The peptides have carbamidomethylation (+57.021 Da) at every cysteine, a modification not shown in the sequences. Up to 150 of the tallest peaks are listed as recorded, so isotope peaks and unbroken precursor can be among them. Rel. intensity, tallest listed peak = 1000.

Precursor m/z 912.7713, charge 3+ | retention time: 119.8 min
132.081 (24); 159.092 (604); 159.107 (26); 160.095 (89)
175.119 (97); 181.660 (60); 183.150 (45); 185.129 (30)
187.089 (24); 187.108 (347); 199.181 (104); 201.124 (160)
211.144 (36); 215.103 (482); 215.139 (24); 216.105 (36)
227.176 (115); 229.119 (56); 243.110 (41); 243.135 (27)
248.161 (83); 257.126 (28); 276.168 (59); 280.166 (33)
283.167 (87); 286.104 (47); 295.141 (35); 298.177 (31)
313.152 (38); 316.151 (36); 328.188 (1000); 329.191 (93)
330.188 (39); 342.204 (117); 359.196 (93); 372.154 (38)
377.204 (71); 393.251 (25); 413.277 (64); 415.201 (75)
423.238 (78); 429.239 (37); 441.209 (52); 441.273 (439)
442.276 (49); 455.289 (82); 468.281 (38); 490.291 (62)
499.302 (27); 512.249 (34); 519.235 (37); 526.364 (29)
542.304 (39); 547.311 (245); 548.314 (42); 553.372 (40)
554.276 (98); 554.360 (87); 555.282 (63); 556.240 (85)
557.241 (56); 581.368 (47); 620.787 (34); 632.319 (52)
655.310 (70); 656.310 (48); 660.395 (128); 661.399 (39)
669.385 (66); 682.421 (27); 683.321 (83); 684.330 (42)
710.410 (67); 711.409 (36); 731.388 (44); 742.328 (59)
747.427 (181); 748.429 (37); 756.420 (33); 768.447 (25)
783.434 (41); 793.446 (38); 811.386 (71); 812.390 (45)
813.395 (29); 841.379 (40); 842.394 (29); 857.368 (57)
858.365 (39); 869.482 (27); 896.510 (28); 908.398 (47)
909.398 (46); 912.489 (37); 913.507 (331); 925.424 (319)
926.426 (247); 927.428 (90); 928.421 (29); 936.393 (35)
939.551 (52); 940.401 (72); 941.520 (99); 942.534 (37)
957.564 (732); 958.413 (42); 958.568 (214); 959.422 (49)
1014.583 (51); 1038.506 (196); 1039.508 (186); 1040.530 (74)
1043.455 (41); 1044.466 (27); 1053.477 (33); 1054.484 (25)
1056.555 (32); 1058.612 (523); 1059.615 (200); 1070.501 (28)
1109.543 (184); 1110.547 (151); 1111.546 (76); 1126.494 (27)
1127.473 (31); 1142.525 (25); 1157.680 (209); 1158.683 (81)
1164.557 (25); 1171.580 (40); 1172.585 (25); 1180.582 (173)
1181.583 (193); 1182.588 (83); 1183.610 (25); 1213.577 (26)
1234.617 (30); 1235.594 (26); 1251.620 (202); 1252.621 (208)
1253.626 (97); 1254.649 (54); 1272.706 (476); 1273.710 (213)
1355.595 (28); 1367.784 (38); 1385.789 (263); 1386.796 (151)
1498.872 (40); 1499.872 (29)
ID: DIWPSQQDVSDTIAAAINQEMFTR
Chance of being right: 0.99
Calculated mass: 2735.2861 Da | Mass error: +2.2 ppm | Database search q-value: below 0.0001 | From protein: Aconitate hydratase A (acn, O53166) | Position in protein: 630-653 | Measured neutral mass: 2735.292 Da | Stretches of unproven order: D1-I2, S5-I13
Fragment assignments:
159.092: W immonium
160.095: W immonium 13C
175.119: y1
201.124: a2
229.119: b2
276.168: y2
295.141: int. PSQ-H2O
313.152: int. PSQ
372.154: int. QQD
415.201: b3
423.238: y3
441.209: int. PSQQ
512.249: b4
554.276: y4
555.282: y4 13C
556.240: int. PSQQD
557.241: int. PSQQD 13C
655.310: int. PSQQDV
656.310: int. PSQQDV 13C
683.321: y5
684.330: y5 13C
811.386: y6
812.390: y6 13C
813.395: y6 13C2
908.398: y7-NH3
909.398: y7-NH3 13C
925.424: y7
926.426: y7 13C
927.428: y7 13C2
1038.506: y8
1039.508: y8 13C
1109.543: y9
1110.547: y9 13C
1111.546: y9 13C2
1180.582: y10
1181.583: y10 13C
1182.588: y10 13C2
1251.620: y11
1252.621: y11 13C
1253.626: y11 13C2
Another precursor seems to contribute: DVLLLDVTPLSLGIETK/2 at m/z 913.53, with b2 215.103, y2 248.161, b3 328.188, y3 377.204, b4 441.273, y4 490.291, y5 547.311, b5 554.360, y6 660.395, b6 669.385, y7 747.427, b7 768.447, y9 957.564, y10 1058.612, y11 1157.680, y12 1272.706, y13 1385.789, y14 1498.872

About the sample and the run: Organism: Mycobacterium tuberculosis H37Rv. Protease for the digest: trypsin. Analysis was carried out on Orbitrap Eclipse.